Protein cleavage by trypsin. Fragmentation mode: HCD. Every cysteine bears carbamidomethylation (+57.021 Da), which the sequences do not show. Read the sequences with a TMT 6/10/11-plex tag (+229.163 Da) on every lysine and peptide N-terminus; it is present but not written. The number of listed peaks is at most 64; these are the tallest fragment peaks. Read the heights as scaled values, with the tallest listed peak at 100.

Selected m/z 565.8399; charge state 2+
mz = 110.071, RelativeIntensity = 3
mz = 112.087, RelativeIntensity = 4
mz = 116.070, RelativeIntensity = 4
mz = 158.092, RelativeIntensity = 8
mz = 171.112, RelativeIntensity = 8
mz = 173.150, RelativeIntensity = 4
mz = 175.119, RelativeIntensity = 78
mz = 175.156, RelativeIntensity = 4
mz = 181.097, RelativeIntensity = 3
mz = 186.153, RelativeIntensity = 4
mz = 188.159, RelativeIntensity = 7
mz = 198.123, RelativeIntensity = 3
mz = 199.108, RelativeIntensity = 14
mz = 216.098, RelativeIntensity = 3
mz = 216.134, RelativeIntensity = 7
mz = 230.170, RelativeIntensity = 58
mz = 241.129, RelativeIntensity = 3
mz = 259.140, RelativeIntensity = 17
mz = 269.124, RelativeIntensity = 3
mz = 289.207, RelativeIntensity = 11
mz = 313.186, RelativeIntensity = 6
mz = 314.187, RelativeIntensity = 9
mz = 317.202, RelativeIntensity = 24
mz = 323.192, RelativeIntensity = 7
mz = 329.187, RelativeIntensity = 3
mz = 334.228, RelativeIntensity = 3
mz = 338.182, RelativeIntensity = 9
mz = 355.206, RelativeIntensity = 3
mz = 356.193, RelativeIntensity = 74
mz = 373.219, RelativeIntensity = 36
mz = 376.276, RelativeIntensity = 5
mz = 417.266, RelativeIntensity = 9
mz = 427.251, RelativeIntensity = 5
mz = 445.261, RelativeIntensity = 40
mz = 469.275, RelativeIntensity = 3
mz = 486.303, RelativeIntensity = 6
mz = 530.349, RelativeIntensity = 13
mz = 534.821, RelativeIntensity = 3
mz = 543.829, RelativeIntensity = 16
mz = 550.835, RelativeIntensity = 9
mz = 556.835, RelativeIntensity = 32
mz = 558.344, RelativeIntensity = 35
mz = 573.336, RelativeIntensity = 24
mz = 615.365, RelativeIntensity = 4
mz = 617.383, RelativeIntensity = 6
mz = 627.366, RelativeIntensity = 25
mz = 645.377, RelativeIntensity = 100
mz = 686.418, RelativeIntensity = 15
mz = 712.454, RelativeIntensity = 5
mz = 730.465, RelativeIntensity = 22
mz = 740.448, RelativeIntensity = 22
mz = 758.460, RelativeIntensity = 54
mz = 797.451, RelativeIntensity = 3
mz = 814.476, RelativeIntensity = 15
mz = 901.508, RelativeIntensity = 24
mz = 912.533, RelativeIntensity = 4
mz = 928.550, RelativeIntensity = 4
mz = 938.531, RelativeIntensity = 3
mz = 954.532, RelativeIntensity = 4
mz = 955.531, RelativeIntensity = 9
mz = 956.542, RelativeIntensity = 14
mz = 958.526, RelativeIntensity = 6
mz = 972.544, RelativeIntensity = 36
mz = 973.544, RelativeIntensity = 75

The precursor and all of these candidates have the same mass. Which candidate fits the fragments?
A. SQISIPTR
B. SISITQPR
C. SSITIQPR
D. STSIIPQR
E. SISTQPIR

Choose A, SQISIPTR. b and y ions matched to peaks: 11 for A, 3 for B, 3 for C, 3 for D and 3 for E.

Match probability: 99%
Explained peaks: imm(R-NH3) at 112.087 | y1-NH3 at 158.092 | int(PT-CO) at 171.112 | y1 at 175.119 | int(PT-H2O) at 181.097 | int(PT) at 199.108 | intact tag at 230.170 | y2-NH3 at 259.140 | a1 at 289.207 | b1 at 317.202 | y3-H2O at 355.206 | y3-NH3 at 356.193 | y3 at 373.219 | a2 at 417.266 | b2-H2O at 427.251 | b2 at 445.261 | y4-NH3 at 469.275 | y4 at 486.303 | a3 at 530.349 | precursor-H2O²⁺ at 556.835 | b3 at 558.344 | y5 at 573.336 | a4 at 617.383 | b4-H2O at 627.366 | b4 at 645.377 | y6 at 686.418 | a5 at 730.465 | b5-H2O at 740.448 | b5 at 758.460 | y7-NH3 at 797.451 | y7 at 814.476